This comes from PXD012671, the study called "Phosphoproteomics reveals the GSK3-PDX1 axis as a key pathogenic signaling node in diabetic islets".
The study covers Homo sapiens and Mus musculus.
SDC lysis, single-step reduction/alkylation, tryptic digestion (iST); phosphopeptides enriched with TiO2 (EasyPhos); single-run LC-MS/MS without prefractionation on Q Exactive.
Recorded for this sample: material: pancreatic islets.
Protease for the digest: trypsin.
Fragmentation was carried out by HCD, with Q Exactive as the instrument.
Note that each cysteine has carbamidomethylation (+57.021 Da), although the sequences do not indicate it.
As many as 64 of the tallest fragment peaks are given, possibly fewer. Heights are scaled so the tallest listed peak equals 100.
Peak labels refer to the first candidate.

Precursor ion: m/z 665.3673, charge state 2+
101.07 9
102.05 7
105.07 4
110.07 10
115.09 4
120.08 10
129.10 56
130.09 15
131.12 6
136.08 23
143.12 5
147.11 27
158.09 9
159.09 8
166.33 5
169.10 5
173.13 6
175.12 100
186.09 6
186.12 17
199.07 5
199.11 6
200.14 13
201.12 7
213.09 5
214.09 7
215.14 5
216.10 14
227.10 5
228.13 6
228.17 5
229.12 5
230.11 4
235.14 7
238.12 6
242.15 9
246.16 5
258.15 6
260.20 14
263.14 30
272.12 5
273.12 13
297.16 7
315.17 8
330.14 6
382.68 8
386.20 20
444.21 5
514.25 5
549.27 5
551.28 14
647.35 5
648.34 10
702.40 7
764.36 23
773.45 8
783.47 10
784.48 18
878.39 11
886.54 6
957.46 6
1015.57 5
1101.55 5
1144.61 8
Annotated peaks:
129.10 → y1-H2O
147.11 → y1
186.12 → b2
130.09 → y1-NH3
260.20 → y2
773.45 → y7
315.17 → b3
1144.61 → y10
702.40 → y6
297.16 → b3-H2O
102.05 → immonium E
957.46 → b9
886.54 → y8
1015.57 → y9
169.10 → b2-NH3
444.21 → b4
Peptide matches:
- GKEELAEAEIIK - 99%
PTMs: none; Elemental formula: C58H100N14O21; Theoretical neutral mass: 1328.7187 Da; Precursor mass error: +1.0 ppm; Bond coverage: 8 of 11; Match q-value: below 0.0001; Source protein: Integrator complex subunit 13 (INTS13, Q9NVM9); Organism: Homo sapiens; Stretches of unproven order: G1-K2, E7-E9